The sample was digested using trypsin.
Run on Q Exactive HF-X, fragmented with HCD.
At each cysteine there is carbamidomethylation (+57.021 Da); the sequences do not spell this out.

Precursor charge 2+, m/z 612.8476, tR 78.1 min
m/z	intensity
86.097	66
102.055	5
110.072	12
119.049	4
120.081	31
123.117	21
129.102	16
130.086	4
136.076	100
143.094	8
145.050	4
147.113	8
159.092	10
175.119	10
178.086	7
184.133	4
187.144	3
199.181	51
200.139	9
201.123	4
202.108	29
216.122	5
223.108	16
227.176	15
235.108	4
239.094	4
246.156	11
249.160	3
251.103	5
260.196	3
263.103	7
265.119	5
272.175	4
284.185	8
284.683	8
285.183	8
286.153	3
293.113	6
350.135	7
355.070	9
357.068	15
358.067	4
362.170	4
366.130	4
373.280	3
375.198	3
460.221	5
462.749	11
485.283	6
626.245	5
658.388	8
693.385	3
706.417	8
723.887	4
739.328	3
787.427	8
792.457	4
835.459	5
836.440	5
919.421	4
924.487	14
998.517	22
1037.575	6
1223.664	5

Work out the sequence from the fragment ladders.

Converting the precursor at m/z 612.8476 (2+) to neutral mass gives 1223.681 Da.

y ions: C-terminus first, starting mass water plus a proton (19.018):
y1 147.113: +128.095 = K
y2 260.196: +113.083 = L/I
y3 373.280: +113.084 = L/I
y? 706.417: +333.137 = possibly F + W (order not shown)
y? 835.459: +129.042 = E
y? 998.517: +163.058 = Y
From the final y ion to the whole peptide (MH+): 226.17 = perhaps L/I + L/I

The steps fix <gap 226.17>YE<gap 333.137>LLK, where a mass stands for residues that they leave open. I and L are not distinguished.

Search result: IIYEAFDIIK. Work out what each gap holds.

Gap 226.17 -> II (226.168)
Gap 333.137 -> AFD (333.132)
Total: 1223.680 Da calculated, 1223.681 Da from the precursor.

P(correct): 99%
What each peak is:
86.097: L/I immonium
102.055: E immonium
120.081: F immonium
129.102: y1-H2O
130.086: y1-NH3
136.076: Y immonium
147.113: y1
199.181: a2
227.176: b2
235.108: FD-CO internal
260.196: y2
263.103: FD internal
265.119: YE-CO internal
293.113: YE internal
373.280: y3
706.417: y6
835.459: y7
998.517: y8
Another precursor seems to contribute: YSDFVWLHEALVEAR [z=3] - y1 175.119, y2 246.156, b2 251.103, b3 366.130, y3 375.198, y6 658.388, y7 787.427, y8 924.487, y9 1037.575